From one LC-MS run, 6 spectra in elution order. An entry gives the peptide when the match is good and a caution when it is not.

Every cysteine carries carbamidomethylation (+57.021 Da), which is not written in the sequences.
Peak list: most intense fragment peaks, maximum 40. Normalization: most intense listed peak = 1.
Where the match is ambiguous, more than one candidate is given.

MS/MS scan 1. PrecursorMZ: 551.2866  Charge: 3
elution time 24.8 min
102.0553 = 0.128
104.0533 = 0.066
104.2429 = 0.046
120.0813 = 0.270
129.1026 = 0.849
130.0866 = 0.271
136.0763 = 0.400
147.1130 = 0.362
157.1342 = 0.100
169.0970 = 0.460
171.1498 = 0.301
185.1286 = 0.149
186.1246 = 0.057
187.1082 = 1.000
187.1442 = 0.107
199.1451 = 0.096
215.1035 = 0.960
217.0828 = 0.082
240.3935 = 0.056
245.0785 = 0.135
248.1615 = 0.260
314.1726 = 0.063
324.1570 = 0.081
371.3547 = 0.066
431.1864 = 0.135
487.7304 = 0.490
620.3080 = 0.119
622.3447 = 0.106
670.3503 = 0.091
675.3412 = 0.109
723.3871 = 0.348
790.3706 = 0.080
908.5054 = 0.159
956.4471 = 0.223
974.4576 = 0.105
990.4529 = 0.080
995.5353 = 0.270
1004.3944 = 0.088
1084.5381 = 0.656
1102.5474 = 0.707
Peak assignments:
y1 147.1130
y2 248.1615
y6 622.3447
y7 723.3871
y9 908.5054
y10 995.5353
y12^2 620.3080
b2 215.1035
b3 314.1726
y1-H2O 129.1026
y1-NH3 130.0866
a2 187.1082
immonium E 102.0553
Candidate sequences: {"VDVVDESGKTATTTTK": "confident, 99%"}

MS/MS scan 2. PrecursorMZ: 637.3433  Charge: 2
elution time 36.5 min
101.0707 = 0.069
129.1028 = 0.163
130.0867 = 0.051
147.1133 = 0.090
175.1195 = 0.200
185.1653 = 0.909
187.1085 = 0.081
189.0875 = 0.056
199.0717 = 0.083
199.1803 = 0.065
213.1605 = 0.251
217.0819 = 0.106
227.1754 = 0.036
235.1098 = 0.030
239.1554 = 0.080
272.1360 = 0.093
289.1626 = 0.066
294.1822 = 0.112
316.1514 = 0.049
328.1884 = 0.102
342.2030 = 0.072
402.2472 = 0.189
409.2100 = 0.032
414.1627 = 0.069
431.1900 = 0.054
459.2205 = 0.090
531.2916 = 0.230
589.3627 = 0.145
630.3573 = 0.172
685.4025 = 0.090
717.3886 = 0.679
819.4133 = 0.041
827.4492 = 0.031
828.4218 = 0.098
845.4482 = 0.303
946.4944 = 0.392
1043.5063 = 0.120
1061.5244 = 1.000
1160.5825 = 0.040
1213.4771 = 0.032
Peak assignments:
y1 175.1195
y2 289.1626
y3 402.2472
y4 531.2916
y5 630.3573
y6 717.3886
y7 845.4482
y8 946.4944
y9 1061.5244
y10 1160.5825
b2 213.1605
b3 328.1884
y2-NH3 272.1360
y7-NH3 828.4218
y9-H2O 1043.5063
a2 185.1653
SV internal 187.1085
DT-CO internal 189.0875
DT-H2O internal 199.0717
DT internal 217.0819
VDT internal 316.1514
VEL internal 342.2030
immonium Q 101.0707
Candidate sequences: {"LVDTQSVELNR": "confident, 99%"}

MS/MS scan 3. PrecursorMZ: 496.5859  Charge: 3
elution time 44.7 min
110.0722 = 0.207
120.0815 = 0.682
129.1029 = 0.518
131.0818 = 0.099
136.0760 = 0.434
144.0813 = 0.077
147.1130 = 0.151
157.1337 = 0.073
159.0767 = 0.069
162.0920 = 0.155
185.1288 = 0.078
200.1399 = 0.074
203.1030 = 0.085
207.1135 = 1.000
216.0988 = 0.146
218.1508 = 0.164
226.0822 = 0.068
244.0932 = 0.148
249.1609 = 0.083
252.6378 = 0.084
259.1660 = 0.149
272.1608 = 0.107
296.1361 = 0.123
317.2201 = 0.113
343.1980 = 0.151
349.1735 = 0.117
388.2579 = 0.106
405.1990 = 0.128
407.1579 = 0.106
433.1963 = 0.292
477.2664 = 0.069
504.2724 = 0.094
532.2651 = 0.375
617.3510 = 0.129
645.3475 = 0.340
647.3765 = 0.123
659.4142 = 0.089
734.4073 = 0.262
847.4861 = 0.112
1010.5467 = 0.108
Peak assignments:
y1 147.1130
y3 349.1735
y4 477.2664
y6 647.3765
y7 734.4073
y8 847.4861
y9 1010.5467
y1-H2O 129.1029
a2 207.1135
NE-CO internal 216.0988
NE-H2O internal 226.0822
NE internal 244.0932
NEY internal 407.1579
immonium F 120.0815
immonium Y 136.0760
Candidate sequences: {"SFNEYLSGLKSDK": "confident, 99%"}
Likely also present: SAHHVLLASALAVAK (3+), giving b2 159.0767, y2 218.1508, b3 296.1361, y3 317.2201, y4 388.2579, b4 433.1963, b5 532.2651, b6 645.3475, y7 659.4142

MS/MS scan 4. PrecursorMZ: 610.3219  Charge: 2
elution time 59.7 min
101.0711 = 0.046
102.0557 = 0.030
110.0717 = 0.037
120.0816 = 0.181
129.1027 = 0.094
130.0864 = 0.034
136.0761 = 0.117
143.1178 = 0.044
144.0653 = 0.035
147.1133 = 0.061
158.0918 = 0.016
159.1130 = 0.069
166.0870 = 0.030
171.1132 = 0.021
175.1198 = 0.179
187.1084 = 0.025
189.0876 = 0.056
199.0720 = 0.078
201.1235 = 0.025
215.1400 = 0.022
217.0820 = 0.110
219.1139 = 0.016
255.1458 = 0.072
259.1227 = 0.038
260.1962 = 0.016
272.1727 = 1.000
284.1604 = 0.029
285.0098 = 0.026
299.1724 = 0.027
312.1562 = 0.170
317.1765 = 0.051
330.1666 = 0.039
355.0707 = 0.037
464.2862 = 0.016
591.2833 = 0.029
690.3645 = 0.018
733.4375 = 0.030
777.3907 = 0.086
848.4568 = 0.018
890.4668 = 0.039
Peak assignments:
y1 175.1198
y2 272.1727
y5 591.2833
y6 690.3645
y7 777.3907
y8 890.4668
b2 217.0820
b3 330.1666
y1-NH3 158.0918
y2-NH3 255.1458
b2-H2O 199.0720
b3-H2O 312.1562
a2 189.0876
SV-CO internal 159.1130
SV internal 187.1084
LS internal 201.1235
TI internal 215.1400
immonium F 120.0816
Candidate sequences: {"DTILSVGFDPR": "confident, 99%"}

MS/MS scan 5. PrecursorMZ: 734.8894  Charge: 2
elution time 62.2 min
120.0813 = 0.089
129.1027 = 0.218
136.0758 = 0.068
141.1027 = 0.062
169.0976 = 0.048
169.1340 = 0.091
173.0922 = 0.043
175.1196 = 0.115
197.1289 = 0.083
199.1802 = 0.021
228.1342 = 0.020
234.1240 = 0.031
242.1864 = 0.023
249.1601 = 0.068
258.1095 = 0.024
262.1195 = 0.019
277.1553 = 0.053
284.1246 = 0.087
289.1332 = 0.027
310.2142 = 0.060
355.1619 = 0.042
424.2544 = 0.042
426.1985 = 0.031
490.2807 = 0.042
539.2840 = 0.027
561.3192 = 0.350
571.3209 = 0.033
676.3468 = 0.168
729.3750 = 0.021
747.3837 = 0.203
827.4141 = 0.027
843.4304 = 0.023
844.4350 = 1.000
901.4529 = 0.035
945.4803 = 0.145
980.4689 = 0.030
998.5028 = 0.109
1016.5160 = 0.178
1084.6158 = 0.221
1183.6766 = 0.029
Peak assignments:
y9 980.4689
b2 277.1553
y1-H2O 129.1027
a2 249.1601
immonium Y 136.0758
Candidate sequences: {"YLLVSDSISGWTK": "possible, 60%"}
Likely also present: KLPVLNFSAGGVATPADAALMR (3+), giving y1 175.1196, b2 242.1864, y4 490.2807, y5 561.3192, y6 676.3468, y7 747.3837, y8 844.4350, y9 945.4803, y10 1016.5160, b11 1084.6158, b12 1183.6766

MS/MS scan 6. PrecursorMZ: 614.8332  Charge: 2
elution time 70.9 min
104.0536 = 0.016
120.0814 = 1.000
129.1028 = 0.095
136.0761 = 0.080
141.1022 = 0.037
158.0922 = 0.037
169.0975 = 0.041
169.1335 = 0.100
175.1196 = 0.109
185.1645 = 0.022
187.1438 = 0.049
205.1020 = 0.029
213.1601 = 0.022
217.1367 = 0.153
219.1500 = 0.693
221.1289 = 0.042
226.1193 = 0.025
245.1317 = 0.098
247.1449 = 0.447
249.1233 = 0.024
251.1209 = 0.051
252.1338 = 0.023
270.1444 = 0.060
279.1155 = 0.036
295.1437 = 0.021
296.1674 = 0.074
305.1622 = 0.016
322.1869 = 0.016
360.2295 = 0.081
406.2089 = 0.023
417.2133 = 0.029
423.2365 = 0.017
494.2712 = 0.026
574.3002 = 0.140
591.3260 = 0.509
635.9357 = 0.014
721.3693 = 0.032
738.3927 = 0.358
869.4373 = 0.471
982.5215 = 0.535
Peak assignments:
y1 175.1196
y2 322.1869
y3 423.2365
y4 494.2712
y5 591.3260
y5^2 296.1674
y6 738.3927
y7 869.4373
y8 982.5215
b2 247.1449
b3 360.2295
y1-NH3 158.0922
y2-NH3 305.1622
y3-NH3 406.2089
y5-NH3 574.3002
y6-NH3 721.3693
a2 219.1500
PA-CO internal 141.1022
PA internal 169.0975
VI-CO internal 185.1645
VI internal 213.1601
IM-CO internal 217.1367
TF-CO internal 221.1289
IM internal 245.1317
TF internal 249.1233
MF-CO internal 251.1209
PAT-H2O internal 252.1338
PAT internal 270.1444
MF internal 279.1155
FPAT internal 417.2133
immonium M 104.0536
immonium F 120.0814
Candidate sequences: {"FVIMFPATFR": "confident, 99%"}

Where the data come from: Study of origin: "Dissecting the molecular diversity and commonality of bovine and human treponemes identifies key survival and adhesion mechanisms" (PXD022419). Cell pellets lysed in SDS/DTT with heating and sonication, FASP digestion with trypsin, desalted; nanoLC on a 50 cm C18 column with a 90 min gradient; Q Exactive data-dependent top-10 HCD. Experimental condition: material: cell pellet. The enzyme used for digestion was trypsin. The mass spectrometer was Q Exactive.